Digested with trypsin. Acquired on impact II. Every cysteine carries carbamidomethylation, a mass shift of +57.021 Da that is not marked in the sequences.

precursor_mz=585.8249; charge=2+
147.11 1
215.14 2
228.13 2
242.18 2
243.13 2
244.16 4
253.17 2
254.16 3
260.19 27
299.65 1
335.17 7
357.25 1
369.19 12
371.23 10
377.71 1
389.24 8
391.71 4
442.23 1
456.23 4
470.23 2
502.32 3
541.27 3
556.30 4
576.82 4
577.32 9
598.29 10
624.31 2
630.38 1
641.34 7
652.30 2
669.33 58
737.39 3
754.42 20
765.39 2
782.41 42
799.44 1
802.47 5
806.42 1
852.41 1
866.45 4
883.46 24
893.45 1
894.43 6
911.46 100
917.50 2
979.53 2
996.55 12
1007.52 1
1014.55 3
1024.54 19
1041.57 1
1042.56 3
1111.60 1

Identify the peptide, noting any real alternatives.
{"RPDTAGAIELK": 0.99}

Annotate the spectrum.
260.19 y2, 389.24 y3, 502.32 y4, 630.38 y6, 802.47 y8, 917.50 y9, 1014.55 y10, 254.16 b2, 369.19 b3, 470.23 b4, 541.27 b5, 598.29 b6, 299.65 b6 2+, 669.33 b7, 335.17 b7 2+, 782.41 b8, 391.71 b8 2+, 911.46 b9, 456.23 b9 2+, 1024.54 b10, 371.23 y3-H2O, 652.30 b7-NH3, 765.39 b8-NH3, 893.45 b9-H2O, 894.43 b9-NH3, 1007.52 b10-NH3, 641.34 a7, 754.42 a8, 883.46 a9, 996.55 a10, 576.82 parent-H2O 2+, 577.32 parent-NH3 2+

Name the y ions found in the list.
y2, y3, y4, y6, y8, y9 and y10.

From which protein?
Major capsid protein (gp32, A9J7B7), residues 316 to 326.

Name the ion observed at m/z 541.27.
The ion at m/z 541.27 is b5, corresponding to the first 5 residues (RPDTA), charge 1+.